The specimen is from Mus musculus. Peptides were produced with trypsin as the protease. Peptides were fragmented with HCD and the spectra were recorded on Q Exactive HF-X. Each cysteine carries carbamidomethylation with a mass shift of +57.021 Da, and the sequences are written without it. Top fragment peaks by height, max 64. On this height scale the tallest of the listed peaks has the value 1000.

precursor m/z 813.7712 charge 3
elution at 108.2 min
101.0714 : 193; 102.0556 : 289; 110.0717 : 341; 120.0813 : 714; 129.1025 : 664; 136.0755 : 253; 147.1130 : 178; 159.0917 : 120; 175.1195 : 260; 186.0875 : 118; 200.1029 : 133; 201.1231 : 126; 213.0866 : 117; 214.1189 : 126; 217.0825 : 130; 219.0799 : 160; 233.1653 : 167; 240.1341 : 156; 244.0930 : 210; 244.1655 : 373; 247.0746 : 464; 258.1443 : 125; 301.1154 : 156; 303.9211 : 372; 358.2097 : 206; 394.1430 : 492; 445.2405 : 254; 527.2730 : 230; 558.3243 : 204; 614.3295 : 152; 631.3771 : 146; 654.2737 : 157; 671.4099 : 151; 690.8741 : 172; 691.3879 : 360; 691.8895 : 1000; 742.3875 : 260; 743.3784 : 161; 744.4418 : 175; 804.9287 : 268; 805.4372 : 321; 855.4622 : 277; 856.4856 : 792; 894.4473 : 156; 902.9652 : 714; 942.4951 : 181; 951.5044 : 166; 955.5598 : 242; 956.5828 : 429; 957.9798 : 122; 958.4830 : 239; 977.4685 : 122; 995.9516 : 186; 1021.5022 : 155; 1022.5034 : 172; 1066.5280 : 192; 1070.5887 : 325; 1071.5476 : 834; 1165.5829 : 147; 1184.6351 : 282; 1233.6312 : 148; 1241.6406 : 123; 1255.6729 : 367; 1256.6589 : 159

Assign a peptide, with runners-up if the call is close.
RQTLDQLSEIGQDVGQLLSNPK, probability 0.90

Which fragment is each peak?
mz,ion
101.0714,imm. Q
102.0556,imm. E
129.1025,y(1)-H2O
147.1130,y(1)
214.1189,y(4)-H2O^2
244.1655,y(2)
301.1154,internal GQD
358.2097,y(3)
445.2405,y(4)
527.2730,b(9)-H2O^2
558.3243,y(5)
614.3295,b(5)
671.4099,y(6)
742.3875,b(6)
855.4622,b(7)
856.4856,y(8)
942.4951,b(8)
955.5598,y(9)
1070.5887,y(10)
1071.5476,b(9)
1184.6351,b(10)
1241.6406,b(11)
1255.6729,y(12)

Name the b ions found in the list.
b5, b6, b7, b8, b9, b10 and b11.

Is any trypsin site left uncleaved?
The enzyme failed to cut after R1, giving a count of 1.

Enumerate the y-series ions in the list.
y1, y2, y3, y4, y5, y6, y8, y9, y10 and y12.

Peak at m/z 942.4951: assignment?
Identity of m/z 942.4951: b(8) - the first 8 residues (RQTLDQLS), charge 1+.